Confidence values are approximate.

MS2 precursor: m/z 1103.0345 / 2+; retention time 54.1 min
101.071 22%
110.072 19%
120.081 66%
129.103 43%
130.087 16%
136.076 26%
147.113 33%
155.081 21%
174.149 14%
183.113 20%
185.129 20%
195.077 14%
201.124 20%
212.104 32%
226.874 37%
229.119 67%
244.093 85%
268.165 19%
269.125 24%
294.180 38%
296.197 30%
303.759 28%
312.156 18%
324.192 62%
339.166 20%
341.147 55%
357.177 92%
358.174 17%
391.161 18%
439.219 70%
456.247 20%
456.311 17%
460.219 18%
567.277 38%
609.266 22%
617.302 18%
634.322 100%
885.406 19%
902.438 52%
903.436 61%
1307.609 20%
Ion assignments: 101.071 (immonium Q), 120.081 (immonium F), 129.103 (y1-H2O), 130.087 (y1-NH3), 147.113 (y1), 183.113 (a2), 269.125 (internal PGN), 294.180 (y2), 296.197 (a3), 324.192 (b3), 341.147 (internal PNE), 357.177 (internal IDQ), 391.161 (internal NEF), 439.219 (b4), 456.247 (internal VIDQ), 567.277 (b5), 609.266 (internal PGNPNE), 634.322 (y5), 885.406 (y8-NH3), 902.438 (y8)
Suggested sequence: [-17.0265]-QVIDQIQGGFFSPGNPNEFK, probability 90%
Molecular formula: C101H145N25O31 | Calculated monoisotopic mass: 2204.0538 Da | Bond coverage: 7 of 19 | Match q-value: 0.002 | Species: Drosophila melanogaster | Stretches of unproven order: Q1-I3, I6-S12, P13-N15, P16-E18

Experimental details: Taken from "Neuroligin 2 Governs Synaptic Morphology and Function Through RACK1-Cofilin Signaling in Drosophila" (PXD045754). Species: Drosophila melanogaster. Recorded for this sample: extract: affinity pull-down. Enzyme: trypsin. The instrument in this experiment was Q Exactive; ions were fragmented by HCD.